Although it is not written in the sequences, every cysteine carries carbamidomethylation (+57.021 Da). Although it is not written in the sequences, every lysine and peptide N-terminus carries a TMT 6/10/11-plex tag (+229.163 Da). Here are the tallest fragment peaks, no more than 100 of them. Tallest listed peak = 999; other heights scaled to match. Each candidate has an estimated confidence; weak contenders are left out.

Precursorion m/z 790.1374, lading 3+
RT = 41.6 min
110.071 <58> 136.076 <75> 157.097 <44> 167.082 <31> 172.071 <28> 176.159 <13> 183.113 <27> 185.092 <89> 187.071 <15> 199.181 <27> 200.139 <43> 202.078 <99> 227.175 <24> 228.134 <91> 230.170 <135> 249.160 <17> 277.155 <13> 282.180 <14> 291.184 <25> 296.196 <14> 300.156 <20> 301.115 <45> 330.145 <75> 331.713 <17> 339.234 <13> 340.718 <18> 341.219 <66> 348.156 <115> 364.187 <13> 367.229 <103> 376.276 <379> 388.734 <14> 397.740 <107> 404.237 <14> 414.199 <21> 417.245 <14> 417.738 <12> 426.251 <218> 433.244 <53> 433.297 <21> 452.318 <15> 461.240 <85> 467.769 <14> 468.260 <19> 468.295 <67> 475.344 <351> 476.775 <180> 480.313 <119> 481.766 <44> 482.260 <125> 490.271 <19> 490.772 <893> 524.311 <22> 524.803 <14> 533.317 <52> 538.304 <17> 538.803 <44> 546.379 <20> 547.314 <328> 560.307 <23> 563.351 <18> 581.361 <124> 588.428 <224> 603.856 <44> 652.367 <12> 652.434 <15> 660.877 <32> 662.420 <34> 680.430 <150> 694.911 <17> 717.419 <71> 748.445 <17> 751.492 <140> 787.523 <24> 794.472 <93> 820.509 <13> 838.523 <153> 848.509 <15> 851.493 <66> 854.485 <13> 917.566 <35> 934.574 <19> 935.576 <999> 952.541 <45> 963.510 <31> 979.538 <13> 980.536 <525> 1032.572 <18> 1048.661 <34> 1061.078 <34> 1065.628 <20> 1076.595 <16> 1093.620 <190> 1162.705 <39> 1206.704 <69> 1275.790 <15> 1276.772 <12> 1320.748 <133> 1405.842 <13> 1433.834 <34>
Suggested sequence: HITVNGEILNIPSYLVK (prob. 0.99)
Modified residues: only the fixed ones; Precursor mass error: -1.2 ppm; Intensity explained: 91%; Bond coverage: 16 of 16; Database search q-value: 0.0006; Protein match: Small ribosomal subunit protein uS4 (rpsD, A0A411DNE1); Location: 121-137
Fragment matches:
y1 376.276
y2 475.344
y3 588.428
y4 751.492
y5 838.523
y6 935.576
y6²⁺ 468.295
y7 1048.661
y8 1162.705
y9 1275.790
b1 367.229
b2 480.313
b3 581.361
b3²⁺ 291.184
b4 680.430
b4²⁺ 340.718
b5 794.472
b5²⁺ 397.740
b6 851.493
b6²⁺ 426.251
b7 980.536
b7²⁺ 490.772
b8 1093.620
b8²⁺ 547.314
b9 1206.704
b9²⁺ 603.856
b10 1320.748
b10²⁺ 660.877
b11 1433.834
b11²⁺ 717.419
y5-H2O 820.509
y6-H2O 917.566
b3-H2O 563.351
b3-H2O²⁺ 282.180
b4-H2O 662.420
b4-H2O²⁺ 331.713
b5-H2O²⁺ 388.734
b6-H2O²⁺ 417.245
b6-NH3²⁺ 417.738
b7-NH3 963.510
b7-H2O²⁺ 481.766
b7-NH3²⁺ 482.260
b8-NH3 1076.595
b8-H2O²⁺ 538.304
b8-NH3²⁺ 538.803
b10-NH3²⁺ 652.367
a1 339.234
a2 452.318
a4 652.434
a7 952.541
a8 1065.628
a11 1405.842
int PS-CO 157.097
int PS-H2O 167.082
int NG 172.071
int PS 185.092
int GE 187.071
int IL-CO 199.181
int LN-CO 200.139
int IL 227.175
int LN 228.134
int YL-CO 249.160
int YL 277.155
int GEI 300.156
int NGE 301.115
int PSY-H2O 330.145
int ILN 341.219
int PSY 348.156
int SYL 364.187
int NGEI 414.199
int IPSY 461.240
int PSYLV 560.307
Imm-H 110.071
Imm-Y 136.076
whole tag 230.170

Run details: The biological source of the sample is Chryseobacterium sp. P567. Protein cleavage by trypsin. Instrument and fragmentation method: Orbitrap Exploris 480, HCD.